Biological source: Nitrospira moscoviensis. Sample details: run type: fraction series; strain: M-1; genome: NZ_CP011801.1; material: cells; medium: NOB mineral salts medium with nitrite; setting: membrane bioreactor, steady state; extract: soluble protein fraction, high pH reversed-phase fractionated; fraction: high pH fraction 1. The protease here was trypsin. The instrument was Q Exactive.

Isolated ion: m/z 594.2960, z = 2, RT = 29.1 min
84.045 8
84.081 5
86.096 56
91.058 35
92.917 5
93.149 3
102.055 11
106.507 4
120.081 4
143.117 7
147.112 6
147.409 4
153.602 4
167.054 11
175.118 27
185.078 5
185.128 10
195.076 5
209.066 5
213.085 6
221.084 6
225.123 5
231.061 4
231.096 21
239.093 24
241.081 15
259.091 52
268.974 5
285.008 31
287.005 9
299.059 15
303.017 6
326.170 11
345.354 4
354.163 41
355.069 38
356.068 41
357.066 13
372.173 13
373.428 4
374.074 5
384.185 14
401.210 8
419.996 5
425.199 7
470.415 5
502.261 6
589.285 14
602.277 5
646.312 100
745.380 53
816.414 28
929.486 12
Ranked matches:
- EELAVGSTPER: very strong
Formula: C49H82N14O20; Calculated mass: 1186.5830 Da; Share of listed intensity explained: 59%; Bonds covered: 8 of 10; From protein: Phosphohistidine phosphatase SixA (NITMOv2_2101, A0A0K2GC44); Location: 80-90; Measured neutral mass: 1186.577 Da; Residues the ladder does not order: P9-E10
What each peak is:
84.045 8 immonium E-H2O
84.081 5 none
86.096 56 immonium L/I
91.058 35 none
92.917 5 none
93.149 3 none
102.055 11 a1
106.507 4 none
120.081 4 none
143.117 7 none
147.112 6 none
147.409 4 none
153.602 4 none
167.054 11 none
175.118 27 y1
185.078 5 none
185.128 10 int(LA)
195.076 5 none
209.066 5 none
213.085 6 none
221.084 6 none
225.123 5 none
231.061 4 none
231.096 21 a2
239.093 24 none
241.081 15 b2-H2O
259.091 52 b2
268.974 5 none
285.008 31 none
287.005 9 none
299.059 15 none
303.017 6 none
326.170 11 none
345.354 4 none
354.163 41 b3-H2O
355.069 38 none
356.068 41 none
357.066 13 none
372.173 13 b3
373.428 4 none
374.074 5 none
384.185 14 y3-NH3
401.210 8 y3
419.996 5 none
425.199 7 b4-H2O
470.415 5 none
502.261 6 y4
589.285 14 y5
602.277 5 none
646.312 100 y6
745.380 53 y7
816.414 28 y8
929.486 12 y9